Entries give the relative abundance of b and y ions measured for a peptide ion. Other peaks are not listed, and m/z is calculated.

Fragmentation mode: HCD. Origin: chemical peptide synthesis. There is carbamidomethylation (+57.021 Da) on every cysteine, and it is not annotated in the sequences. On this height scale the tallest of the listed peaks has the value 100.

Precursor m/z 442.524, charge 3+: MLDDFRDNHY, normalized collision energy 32
mz[426.193]=100 [y6^2]
mz[597.762]=63 [y9^2]
mz[541.220]=54 [y8^2]
mz[182.081]=45 [y1]
mz[319.140]=34 [y2]
mz[483.707]=31 [y7^2]
mz[851.379]=22 [y6]
mz[475.186]=19 [b4]
mz[433.183]=17 [y3]
mz[1081.433]=16 [y8]
mz[245.132]=14 [b2]
mz[966.406]=8 [y7]

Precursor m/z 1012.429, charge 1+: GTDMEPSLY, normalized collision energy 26
mz[479.250]=100 [y4]
mz[831.355]=16 [b8]
mz[534.186]=9 [b5]
mz[295.165]=7 [y2]
mz[608.293]=4 [y5]
mz[718.271]=4 [b7]
mz[274.103]=3 [b3]
mz[382.197]=3 [y3]
mz[405.144]=2 [b4]
mz[631.239]=2 [b6]

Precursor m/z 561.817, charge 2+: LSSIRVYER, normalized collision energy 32
mz[175.119]=100 [y1]
mz[948.515]=60 [b8]
mz[566.293]=28 [y4]
mz[201.123]=20 [b2]
mz[819.472]=14 [b7]
mz[467.225]=13 [y3]
mz[557.341]=12 [b5]
mz[461.759]=11 [y7^2]
mz[418.243]=8 [y6^2]
mz[505.275]=8 [y8^2]
mz[288.155]=5 [b3]
mz[304.162]=5 [y2]
mz[656.409]=5 [b6]
mz[361.701]=2 [y5^2]
mz[410.240]=2 [b7^2]
mz[722.394]=2 [y5]
mz[922.510]=2 [y7]
mz[1009.543]=2 [y8]

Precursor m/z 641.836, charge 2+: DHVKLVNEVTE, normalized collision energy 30
mz[249.108]=100 [y2]
mz[468.251]=46 [b8^2]
mz[253.093]=38 [b2]
mz[517.785]=32 [b9^2]
mz[1034.563]=30 [b9]
mz[935.495]=27 [b8]
mz[352.162]=23 [b3]
mz[148.060]=20 [y1]
mz[568.309]=17 [b10^2]
mz[692.409]=17 [b6]
mz[593.341]=9 [b5]
mz[806.452]=6 [b7]
mz[931.509]=6 [y8]
mz[348.177]=5 [y3]
mz[480.257]=5 [b4]
mz[1030.578]=5 [y9]
mz[403.730]=2 [b7^2]
mz[1135.611]=2 [b10]

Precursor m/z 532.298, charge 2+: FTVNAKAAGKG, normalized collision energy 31
mz[716.405]=100 [y8]
mz[815.473]=100 [y9]
mz[249.123]=91 [b2]
mz[408.240]=78 [y9^2]
mz[458.764]=56 [y10^2]
mz[531.325]=27 [y6]
mz[602.362]=25 [y7]
mz[533.272]=23 [b5]
mz[916.521]=23 [y10]
mz[261.156]=22 [y3]
mz[403.230]=22 [y5]
mz[332.193]=20 [y4]
mz[494.782]=20 [b10^2]
mz[204.134]=16 [y2]
mz[358.706]=13 [y8^2]
mz[732.404]=12 [b7]
mz[331.187]=11 [b6^2]
mz[803.441]=10 [b8]